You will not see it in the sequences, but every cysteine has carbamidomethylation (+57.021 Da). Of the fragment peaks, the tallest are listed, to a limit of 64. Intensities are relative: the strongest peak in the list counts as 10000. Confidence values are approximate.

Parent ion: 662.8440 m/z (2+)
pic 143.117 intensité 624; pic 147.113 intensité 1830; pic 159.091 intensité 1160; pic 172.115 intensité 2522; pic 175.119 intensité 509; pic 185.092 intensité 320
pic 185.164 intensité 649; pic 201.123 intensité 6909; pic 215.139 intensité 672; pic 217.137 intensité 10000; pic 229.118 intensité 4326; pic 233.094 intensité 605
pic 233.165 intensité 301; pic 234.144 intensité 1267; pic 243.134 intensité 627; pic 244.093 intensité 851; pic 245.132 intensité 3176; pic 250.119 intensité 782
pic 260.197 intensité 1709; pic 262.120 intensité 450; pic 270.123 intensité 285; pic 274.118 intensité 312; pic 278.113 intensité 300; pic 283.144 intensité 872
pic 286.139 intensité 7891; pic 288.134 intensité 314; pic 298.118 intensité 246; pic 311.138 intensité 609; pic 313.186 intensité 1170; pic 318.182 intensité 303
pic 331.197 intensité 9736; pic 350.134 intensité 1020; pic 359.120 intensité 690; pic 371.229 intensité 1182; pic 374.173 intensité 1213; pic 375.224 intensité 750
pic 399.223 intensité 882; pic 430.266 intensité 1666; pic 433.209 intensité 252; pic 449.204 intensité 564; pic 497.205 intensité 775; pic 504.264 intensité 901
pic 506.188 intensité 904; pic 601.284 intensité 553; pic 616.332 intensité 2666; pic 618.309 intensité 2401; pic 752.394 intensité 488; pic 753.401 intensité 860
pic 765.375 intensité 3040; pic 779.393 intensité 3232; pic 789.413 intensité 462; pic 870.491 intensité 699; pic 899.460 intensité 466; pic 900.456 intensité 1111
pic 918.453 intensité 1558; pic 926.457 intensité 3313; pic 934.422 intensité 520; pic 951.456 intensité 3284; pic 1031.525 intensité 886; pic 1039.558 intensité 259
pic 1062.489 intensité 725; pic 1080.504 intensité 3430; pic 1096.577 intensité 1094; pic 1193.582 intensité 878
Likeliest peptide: DLGLFYGEVPSK (confidence 99%)
Modifications: none
Calculated monoisotopic mass: 1323.6711 Da
Precursor mass error: +1.8 ppm
Share of listed intensity explained: 49%
Source protein: Amine oxidase, flavin-containing (Bd2540, Q6MK71)
Protein positions: 425-436
Observed mass: 1323.673 Da
Residues the ladder does not order: D1-L2, G7-E8
Peak assignments: y1 = 147.113 | y2 = 234.144 | y3 = 331.197 | y4 = 430.266 | y6 = 616.332 | y7 = 779.393 | y8 = 926.457 | b2 = 229.118 | b3 = 286.139 | b4 = 399.223 | y3-H2O = 313.186 | a2 = 201.123 | a4 = 371.229 | PS internal = 185.092 | FY-CO internal = 283.144 | FY internal = 311.138 | GLF internal = 318.182 | YGE internal = 350.134 | YGEV internal = 449.204 | FYGE internal = 497.205

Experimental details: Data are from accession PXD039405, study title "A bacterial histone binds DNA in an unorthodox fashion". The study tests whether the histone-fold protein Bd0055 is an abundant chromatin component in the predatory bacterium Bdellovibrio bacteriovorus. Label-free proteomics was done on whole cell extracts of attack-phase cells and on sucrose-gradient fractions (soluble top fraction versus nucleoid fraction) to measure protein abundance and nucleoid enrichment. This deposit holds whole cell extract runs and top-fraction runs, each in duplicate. Experimental condition: organism: Bdellovibrio bacteriovorus; material: cells; extract: whole cell extract; method: Q Exactive, HCD, 120 min gradient. For digestion, trypsin was used. The fragmentation method was HCD.